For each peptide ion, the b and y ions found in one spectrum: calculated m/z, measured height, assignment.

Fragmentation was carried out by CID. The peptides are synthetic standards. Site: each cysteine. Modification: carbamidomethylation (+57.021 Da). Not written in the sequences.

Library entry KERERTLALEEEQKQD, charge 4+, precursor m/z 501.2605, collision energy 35
1) 259.63  5.0 <y4²⁺>
2) 262.10  2.0 <y2>
3) 324.15  4.0 <y5²⁺>
4) 366.55  5.0 <b9³⁺>
5) 388.67  6.0 <y6²⁺>
6) 390.20  11.0 <y3>
7) 409.57  59.0 <b10³⁺>
8) 453.20  77.0 <y7²⁺>
9) 492.78  100.0 <b8²⁺>
10) 495.59  2.0 <b12³⁺>
11) 518.26  19.0 <y4>
12) 538.28  39.0 <b13³⁺>
13) 549.32  13.0 <b9²⁺>
14) 580.98  9.0 <b14³⁺>
15) 613.85  31.0 <b10²⁺>
16) 623.67  75.0 <b15³⁺>
17) 647.30  11.0 <y5>
18) 678.37  31.0 <b11²⁺>
19) 742.89  11.0 <b12²⁺>
20) 776.34  6.0 <y6>
21) 806.92  3.0 <b13²⁺>
22) 870.97  24.0 <b14²⁺>

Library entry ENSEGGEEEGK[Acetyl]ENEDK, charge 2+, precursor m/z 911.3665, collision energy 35
1) 391.18  3.0 <y3>
2) 460.17  2.0 <b4>
3) 505.23  30.0 <y4>
4) 574.21  1.0 <b6>
5) 634.27  69.0 <y5>
6) 653.28  1.0 <y11²⁺>
7) 681.79  4.0 <y12²⁺>
8) 703.25  13.0 <b7>
9) 746.31  8.0 <y13²⁺>
10) 780.80  8.0 <b14²⁺>
11) 789.82  60.0 <y14²⁺>
12) 804.37  15.0 <y6>
13) 832.30  7.0 <b8>
14) 838.31  4.0 <b15²⁺>
15) 846.85  31.0 <y15²⁺>
16) 861.39  100.0 <y7>
17) 961.34  9.0 <b9>
18) 990.44  52.0 <y8>
19) 1018.36  3.0 <b10>
20) 1119.48  62.0 <y9>
21) 1188.47  6.0 <b11>
22) 1248.52  10.0 <y10>
23) 1305.54  16.0 <y11>
24) 1317.51  5.0 <b12>
25) 1362.57  92.0 <y12>
26) 1431.55  3.0 <b13>
27) 1491.61  5.0 <y13>
28) 1560.59  7.0 <b14>
29) 1578.64  1.0 <y14>
30) 1675.62  7.0 <b15>

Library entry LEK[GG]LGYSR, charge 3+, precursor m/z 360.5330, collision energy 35
1) 175.12  2.0 <y1>
2) 213.11  13.0 <y3²⁺>
3) 241.62  18.0 <y4²⁺>
4) 243.13  39.0 <b2>
5) 262.15  36.0 <y2>
6) 298.16  6.0 <y5²⁺>
7) 299.68  54.0 <b4²⁺>
8) 328.19  34.0 <b5²⁺>
9) 409.72  13.0 <b6²⁺>
10) 419.23  76.0 <y6²⁺>
11) 425.21  39.0 <y3>
12) 482.24  88.0 <y4>
13) 483.75  100.0 <y7²⁺>
14) 485.27  9.0 <b3>
15) 595.32  4.0 <y5>
16) 598.36  12.0 <b4>
17) 655.38  5.0 <b5>

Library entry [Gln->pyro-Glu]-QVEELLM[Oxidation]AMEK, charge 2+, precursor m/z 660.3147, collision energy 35
1) 211.11  4.0 <b2>
2) 276.16  22.0 <y2>
3) 313.14  3.0 <y5²⁺>
4) 340.15  15.0 <b3>
5) 369.68  6.0 <y6²⁺>
6) 407.20  34.0 <y3>
7) 426.22  8.0 <y7²⁺>
8) 469.19  52.0 <b4>
9) 478.23  54.0 <y4>
10) 490.74  5.0 <y8²⁺>
11) 555.26  23.0 <y9²⁺>
12) 582.28  78.0 <b5>
13) 604.80  7.0 <y10²⁺>
14) 625.27  100.0 <y5>
15) 695.36  55.0 <b6>
16) 738.35  90.0 <y6>
17) 842.40  45.0 <b7>
18) 851.44  32.0 <y7>
19) 913.43  42.0 <b8>
20) 980.48  14.0 <y8>
21) 1044.47  24.0 <b9>
22) 1173.52  27.0 <b10>

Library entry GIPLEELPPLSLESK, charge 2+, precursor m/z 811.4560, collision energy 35
1) 510.29  2.0 <b5>
2) 563.30  3.0 <y5>
3) 621.33  1.0 <y11²⁺>
4) 639.33  8.0 <b6>
5) 726.40  100.0 <y13²⁺>
6) 752.42  52.0 <b7>
7) 773.44  1.0 <y7>
8) 849.47  1.0 <b8>
9) 870.49  84.0 <y8>
10) 983.58  8.0 <y9>
11) 1059.61  3.0 <b10>
12) 1112.62  7.0 <y10>
13) 1146.64  1.0 <b11>
14) 1241.66  5.0 <y11>
15) 1259.72  2.0 <b12>
16) 1388.77  1.0 <b13>

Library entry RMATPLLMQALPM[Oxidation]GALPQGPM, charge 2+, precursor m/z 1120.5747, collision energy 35
1) 460.23  3.0 <b4>
2) 529.24  41.0 <y5>
3) 642.33  10.0 <y6>
4) 670.37  4.0 <b6>
5) 770.39  2.0 <y8>
6) 783.45  8.0 <b7>
7) 799.91  1.0 <b15²⁺>
8) 856.46  4.0 <b16²⁺>
9) 904.98  2.0 <b17²⁺>
10) 914.50  11.0 <b8>
11) 917.42  1.0 <y9>
12) 969.01  10.0 <b18²⁺>
13) 997.52  17.0 <b19²⁺>
14) 1014.47  85.0 <y10>
15) 1042.55  9.0 <b9>
16) 1046.05  4.0 <b20²⁺>
17) 1113.59  3.0 <b10>
18) 1127.56  1.0 <y11>
19) 1198.60  5.0 <y12>
20) 1226.67  100.0 <b11>
21) 1323.73  2.0 <b12>
22) 1326.65  5.0 <y13>
23) 1457.69  4.0 <y14>
24) 1470.76  5.0 <b13>
25) 1570.78  2.0 <y15>
26) 1598.82  6.0 <b15>
27) 1711.91  70.0 <b16>
28) 1780.92  5.0 <y17>
29) 1994.04  1.0 <b19>

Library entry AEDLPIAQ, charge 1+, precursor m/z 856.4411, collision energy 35
1) 316.11  1.0 <b3>
2) 428.25  100.0 <y4>
3) 429.20  8.0 <b4>
4) 526.25  6.0 <b5>
5) 541.33  9.0 <y5>
6) 639.33  29.0 <b6>
7) 656.36  3.0 <y6>
8) 710.37  74.0 <b7>